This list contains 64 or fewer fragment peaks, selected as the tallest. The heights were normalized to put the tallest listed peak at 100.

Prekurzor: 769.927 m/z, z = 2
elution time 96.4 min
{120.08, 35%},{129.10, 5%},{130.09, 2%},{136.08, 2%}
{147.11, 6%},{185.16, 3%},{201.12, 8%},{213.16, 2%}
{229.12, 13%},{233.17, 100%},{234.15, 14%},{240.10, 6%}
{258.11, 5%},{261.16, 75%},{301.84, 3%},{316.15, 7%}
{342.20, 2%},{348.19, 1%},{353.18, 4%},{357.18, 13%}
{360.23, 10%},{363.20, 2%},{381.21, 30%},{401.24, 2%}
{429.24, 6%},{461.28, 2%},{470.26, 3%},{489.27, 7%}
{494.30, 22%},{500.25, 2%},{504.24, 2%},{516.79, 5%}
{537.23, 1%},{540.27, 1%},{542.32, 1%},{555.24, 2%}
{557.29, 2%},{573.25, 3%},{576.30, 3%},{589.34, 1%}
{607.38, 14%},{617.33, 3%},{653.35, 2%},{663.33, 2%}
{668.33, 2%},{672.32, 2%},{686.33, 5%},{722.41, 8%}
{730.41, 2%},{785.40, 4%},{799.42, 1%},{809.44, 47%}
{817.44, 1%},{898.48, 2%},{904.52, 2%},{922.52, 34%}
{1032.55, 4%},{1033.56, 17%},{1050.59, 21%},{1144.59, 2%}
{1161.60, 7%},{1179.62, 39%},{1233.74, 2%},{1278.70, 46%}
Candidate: FIVEQLSDIIFSK (confident)
Formula: C73H115N15O21
Protein match: Glutamate--tRNA ligase, mitochondrial (SMACR_01900, A0A8S8ZYM0)
Protein positions: 481-493
Precursor neutral mass: 1537.839 Da
Stretches of unproven order: F1-I2
Annotated peaks: 147.11 y1, 234.15 y2, 381.21 y3, 494.30 y4, 607.38 y5, 722.41 y6, 809.44 y7, 922.52 y8, 1050.59 y9, 1179.62 y10, 1278.70 y11, 261.16 b2, 360.23 b3, 489.27 b4, 617.33 b5, 730.41 b6, 817.44 b7, 129.10 y1-H2O, 130.09 y1-NH3, 363.20 y3-H2O, 904.52 y8-H2O, 1033.56 y9-NH3, 516.79 y9-H2O²⁺, 1161.60 y10-H2O, 799.42 b7-H2O, 233.17 a2, 461.28 a4, 185.16 internal IV-CO, 201.12 internal LS, 213.16 internal IV, 229.12 internal VE, 240.10 internal EQ-H2O, 258.11 internal EQ, 316.15 internal LSD, 342.20 internal IVE, 348.19 internal IFS, 357.18 internal VEQ, 429.24 internal LSDI, 470.26 internal IVEQ, 120.08 imm(F)

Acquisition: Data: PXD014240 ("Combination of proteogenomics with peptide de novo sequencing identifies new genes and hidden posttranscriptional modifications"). The sample analysed here came from Sordaria macrospora. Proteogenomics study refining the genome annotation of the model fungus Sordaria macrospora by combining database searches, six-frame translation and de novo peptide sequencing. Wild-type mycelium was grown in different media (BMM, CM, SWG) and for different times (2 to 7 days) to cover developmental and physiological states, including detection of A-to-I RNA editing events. Recorded for this sample: strain: R19027 (wild type); genotype: wild type; genome: PRJNA391581; material: mycelium; time: 7 days; medium: BMM liquid medium; method: trypsin digestion, pH 8. Protease used: trypsin.